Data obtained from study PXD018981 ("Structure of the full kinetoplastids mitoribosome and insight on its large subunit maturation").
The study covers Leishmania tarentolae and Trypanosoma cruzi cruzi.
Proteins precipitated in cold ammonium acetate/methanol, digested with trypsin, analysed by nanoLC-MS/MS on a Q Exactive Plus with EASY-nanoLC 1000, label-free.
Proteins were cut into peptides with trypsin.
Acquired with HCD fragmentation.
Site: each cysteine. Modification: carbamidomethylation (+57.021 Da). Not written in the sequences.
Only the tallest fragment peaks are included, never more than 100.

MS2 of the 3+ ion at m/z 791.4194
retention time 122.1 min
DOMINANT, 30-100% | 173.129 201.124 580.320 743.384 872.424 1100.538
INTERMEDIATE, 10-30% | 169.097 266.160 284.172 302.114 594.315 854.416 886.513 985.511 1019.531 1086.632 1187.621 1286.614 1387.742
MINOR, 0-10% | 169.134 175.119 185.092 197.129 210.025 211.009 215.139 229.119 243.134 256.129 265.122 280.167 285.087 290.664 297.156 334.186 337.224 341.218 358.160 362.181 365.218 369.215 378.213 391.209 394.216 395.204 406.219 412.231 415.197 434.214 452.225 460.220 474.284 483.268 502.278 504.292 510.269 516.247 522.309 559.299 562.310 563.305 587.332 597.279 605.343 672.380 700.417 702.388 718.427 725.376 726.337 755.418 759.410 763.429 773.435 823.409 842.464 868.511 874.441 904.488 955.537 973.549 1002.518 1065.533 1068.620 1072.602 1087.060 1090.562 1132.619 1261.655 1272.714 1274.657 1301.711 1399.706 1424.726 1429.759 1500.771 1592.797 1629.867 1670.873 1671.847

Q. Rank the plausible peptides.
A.
  LSPAPVHGLTLWDIEYPAQHK | very high, 99%

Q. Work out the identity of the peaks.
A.
169.097,internal PA
169.134,internal PV-28
173.129,a2
185.092,internal SP
197.129,internal PV
201.124,b2
215.139,internal LT
229.119,internal DI
243.134,internal IE
256.129,internal SPA
266.160,y2-18
280.167,b3-18
284.172,y2
290.664,y5^2
297.156,internal PAQ
302.114,internal WD
334.186,internal PVH
341.218,a4
358.160,internal DIE
365.218,internal PAPV
369.215,b4
391.209,internal PVHG
395.204,y3-17
412.231,y3
415.197,internal LWD
434.214,internal PAQH
460.220,internal YPAQ
483.268,y4
502.278,internal PAPVH
504.292,internal PVHGL
516.247,internal TLWD
559.299,internal PAPVHG
580.320,y5
605.343,internal PVHGLT
702.388,b7
743.384,y6
759.410,b8
854.416,y7-18
872.424,y7
955.537,b10-18
973.549,b10
985.511,y8
1002.518,y17^2
1068.620,b11-18
1086.632,b11
1100.538,y9
1272.714,b12
1286.614,y10
1387.742,b13
1399.706,y11
1629.867,b15

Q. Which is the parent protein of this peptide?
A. tRNA pseudouridine synthase A-like protein (LtaPh_1909300, A0A640KFM5, Leishmania tarentolae), residues 640 to 660.

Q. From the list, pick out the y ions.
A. y2, y3, y4, y5, y6, y7, y8, y9, y10, y11 and y17.

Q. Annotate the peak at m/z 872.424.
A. Peak at m/z 872.424, assigned y7: the last 7 residues (EYPAQHK), charge 1+.